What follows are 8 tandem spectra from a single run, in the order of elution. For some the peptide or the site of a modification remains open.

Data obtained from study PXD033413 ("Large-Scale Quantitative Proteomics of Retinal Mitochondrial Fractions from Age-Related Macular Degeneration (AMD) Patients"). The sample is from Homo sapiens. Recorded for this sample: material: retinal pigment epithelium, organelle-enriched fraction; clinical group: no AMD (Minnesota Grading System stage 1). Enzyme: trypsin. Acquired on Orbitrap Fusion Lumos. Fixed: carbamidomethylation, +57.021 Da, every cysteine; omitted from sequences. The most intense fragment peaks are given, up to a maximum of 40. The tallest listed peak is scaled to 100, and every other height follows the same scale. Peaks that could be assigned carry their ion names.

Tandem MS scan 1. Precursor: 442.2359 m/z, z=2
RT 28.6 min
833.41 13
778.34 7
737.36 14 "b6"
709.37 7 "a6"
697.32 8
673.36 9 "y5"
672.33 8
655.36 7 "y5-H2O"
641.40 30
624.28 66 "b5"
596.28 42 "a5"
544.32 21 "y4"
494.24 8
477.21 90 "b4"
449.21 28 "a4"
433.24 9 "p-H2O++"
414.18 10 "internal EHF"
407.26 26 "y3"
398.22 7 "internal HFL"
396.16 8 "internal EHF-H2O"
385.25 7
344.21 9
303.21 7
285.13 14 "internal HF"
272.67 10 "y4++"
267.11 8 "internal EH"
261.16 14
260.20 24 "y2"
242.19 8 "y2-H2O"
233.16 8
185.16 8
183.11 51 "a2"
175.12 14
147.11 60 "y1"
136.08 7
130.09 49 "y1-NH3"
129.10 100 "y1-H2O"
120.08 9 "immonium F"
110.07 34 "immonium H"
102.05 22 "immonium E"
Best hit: E(-18.01)VEHFLK 85% or anything else 15%
Bonds covered: 5 of 6

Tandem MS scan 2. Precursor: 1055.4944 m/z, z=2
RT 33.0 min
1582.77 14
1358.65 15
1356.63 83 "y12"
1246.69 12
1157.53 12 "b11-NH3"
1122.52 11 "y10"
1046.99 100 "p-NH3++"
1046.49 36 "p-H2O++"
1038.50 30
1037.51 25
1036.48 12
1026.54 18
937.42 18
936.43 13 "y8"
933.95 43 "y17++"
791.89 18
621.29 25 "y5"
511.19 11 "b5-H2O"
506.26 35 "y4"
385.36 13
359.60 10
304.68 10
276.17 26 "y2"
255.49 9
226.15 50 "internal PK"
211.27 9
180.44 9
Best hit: QDGPMPKPHSVSLN(+0.98)DTETR 90%
Bonds covered: 7 of 18

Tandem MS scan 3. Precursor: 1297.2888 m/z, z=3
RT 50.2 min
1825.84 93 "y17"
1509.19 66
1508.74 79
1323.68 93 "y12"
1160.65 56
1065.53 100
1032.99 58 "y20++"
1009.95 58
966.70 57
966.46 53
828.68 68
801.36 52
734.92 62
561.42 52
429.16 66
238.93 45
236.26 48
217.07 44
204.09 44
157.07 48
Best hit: GSSPQNTTTPKPSVEGQQPAAAAACEPVDHAQSESILK via the M+1 peak 30% or GSSPQNTTTPKPSVEGQQ(+0.98)PAAAAACEPVDHAQSESILK 15% or GSSPQNTTTPKPSVEGQ(+0.98)QPAAAAACEPVDHAQSESILK 10% or anything else 45%

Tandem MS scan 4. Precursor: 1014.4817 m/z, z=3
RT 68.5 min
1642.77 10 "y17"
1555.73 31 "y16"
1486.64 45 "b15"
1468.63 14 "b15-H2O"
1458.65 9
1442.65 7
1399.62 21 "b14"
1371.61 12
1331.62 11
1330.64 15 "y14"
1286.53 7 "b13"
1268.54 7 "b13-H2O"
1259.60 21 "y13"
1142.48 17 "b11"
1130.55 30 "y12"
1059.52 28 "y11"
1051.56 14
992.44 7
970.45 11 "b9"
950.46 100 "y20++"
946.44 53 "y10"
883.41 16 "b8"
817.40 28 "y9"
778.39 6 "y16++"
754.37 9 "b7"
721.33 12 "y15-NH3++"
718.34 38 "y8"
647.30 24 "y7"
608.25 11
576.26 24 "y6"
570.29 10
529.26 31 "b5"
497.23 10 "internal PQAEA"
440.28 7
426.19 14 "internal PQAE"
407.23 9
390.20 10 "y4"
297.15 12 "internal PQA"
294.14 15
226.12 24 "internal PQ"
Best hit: RVSGEPQQ(+0.98)SGDGSLSPQAEAIEVAAGESAGR 80% or RVSGEPQ(+0.98)QSGDGSLSPQAEAIEVAAGESAGR 10%

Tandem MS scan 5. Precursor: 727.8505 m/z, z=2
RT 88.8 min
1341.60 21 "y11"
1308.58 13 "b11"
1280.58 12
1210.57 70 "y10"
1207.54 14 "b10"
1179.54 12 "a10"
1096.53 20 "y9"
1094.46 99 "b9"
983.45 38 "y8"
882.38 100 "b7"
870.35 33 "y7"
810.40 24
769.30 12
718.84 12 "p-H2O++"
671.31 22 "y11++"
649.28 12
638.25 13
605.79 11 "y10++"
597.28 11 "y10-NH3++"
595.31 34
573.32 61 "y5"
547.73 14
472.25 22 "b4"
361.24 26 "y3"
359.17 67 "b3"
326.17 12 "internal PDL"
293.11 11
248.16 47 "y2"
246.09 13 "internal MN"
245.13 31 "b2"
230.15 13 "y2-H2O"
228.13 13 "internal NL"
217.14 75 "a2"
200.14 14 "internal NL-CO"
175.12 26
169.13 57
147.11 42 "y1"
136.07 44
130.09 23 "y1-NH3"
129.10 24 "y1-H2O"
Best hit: IMNLICDPDLTK with a sodium ion in place of a proton (+21.982 Da) (unlocalised) 90%

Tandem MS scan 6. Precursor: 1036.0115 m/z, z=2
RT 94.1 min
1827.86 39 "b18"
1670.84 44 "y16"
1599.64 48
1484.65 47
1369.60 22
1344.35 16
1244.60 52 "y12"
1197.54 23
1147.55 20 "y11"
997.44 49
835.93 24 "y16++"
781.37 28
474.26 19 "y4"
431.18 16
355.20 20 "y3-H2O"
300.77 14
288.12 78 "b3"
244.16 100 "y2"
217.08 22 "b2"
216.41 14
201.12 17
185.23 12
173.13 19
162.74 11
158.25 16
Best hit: SEALPTDLPAPSAPDLTEPK, carrying a sodium ion in place of a proton (+21.982 Da) at an undetermined site 40% or anything else 60%

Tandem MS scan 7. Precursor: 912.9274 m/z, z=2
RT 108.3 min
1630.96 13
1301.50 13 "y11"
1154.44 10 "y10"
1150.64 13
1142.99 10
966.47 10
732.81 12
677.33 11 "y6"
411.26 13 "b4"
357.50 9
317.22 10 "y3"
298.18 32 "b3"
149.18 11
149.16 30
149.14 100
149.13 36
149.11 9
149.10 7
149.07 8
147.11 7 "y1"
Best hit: SPLIIFSDCDMNN(+0.98)AVK 60% or SPLIIFSDCDMN(+0.98)NAVK 25%

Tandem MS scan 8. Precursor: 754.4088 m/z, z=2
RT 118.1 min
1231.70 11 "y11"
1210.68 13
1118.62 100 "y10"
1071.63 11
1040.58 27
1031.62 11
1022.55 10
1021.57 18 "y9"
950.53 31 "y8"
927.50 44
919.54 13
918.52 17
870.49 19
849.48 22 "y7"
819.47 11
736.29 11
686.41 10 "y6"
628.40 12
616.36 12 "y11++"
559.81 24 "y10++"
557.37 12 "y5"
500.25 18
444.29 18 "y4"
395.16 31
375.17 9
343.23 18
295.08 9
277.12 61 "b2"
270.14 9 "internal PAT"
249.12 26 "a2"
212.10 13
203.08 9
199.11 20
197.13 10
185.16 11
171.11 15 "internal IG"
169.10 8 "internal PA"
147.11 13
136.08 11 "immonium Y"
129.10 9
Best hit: FELPATYEIGIVR 99%
Bonds covered: 8 of 12
Cleavage: one end was not made by the enzyme